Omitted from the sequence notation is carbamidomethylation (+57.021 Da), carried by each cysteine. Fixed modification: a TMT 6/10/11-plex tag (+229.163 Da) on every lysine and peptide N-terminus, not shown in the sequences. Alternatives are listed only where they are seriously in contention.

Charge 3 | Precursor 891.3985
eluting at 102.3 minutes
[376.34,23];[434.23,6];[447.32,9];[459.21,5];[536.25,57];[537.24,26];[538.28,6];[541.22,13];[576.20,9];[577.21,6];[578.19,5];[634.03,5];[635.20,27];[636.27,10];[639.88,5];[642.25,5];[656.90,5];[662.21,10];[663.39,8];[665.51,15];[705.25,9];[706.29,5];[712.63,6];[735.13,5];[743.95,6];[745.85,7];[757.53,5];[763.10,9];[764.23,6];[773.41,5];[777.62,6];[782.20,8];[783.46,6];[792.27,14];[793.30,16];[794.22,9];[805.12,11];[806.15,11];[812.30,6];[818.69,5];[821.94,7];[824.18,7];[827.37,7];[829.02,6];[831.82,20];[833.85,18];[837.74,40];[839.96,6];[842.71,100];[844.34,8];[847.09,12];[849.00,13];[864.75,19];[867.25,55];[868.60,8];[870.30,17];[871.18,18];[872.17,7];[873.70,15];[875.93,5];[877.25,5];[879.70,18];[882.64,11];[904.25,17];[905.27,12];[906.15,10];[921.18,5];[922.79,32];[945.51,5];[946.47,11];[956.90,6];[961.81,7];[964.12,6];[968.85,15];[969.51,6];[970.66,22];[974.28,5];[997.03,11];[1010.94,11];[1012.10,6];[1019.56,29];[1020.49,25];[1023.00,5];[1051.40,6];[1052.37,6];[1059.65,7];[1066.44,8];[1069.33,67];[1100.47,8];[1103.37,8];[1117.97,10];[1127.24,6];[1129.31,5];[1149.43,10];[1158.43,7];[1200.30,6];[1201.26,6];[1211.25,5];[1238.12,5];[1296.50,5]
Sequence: DPVTYVSET[+79.9663]DEDDDFVCK
Estimated confidence: 40%
Could also be: DPVTYVS[+79.9663]ETDEDDDFVCK 40%; DPVTY[+79.9663]VSETDEDDDFVCK 5%
Species: Mus musculus | Observed mass: 2671.174 Da
Ions assigned for the leading candidate: 376.34 [y1], 536.25 [y2], 635.20 [y3], 1066.44 [y15++], 541.22 [b3], 904.25 [b6], 1019.56 [b15++], 1069.33 [b16++], 792.27 [y11-H3PO4++], 970.66 [b15-H3PO4++], 537.24 [y2 isotope], 636.27 [y3 isotope], 905.27 [b6 isotope]

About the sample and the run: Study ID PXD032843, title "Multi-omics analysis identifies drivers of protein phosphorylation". Sample species: Mus musculus. Sample details: strain: Collaborative Cross strains (mixed in multiplex); material: liver; treatment: fasted 6 hours; extract: Fe-NTA phosphopeptide enrichment; multiplexed samples: male and female mice of 58 Collaborative Cross strains plus pooled reference. Digest: trypsin. Fragmentation by CID. Fragment m/z values are accurate only to about 0.5.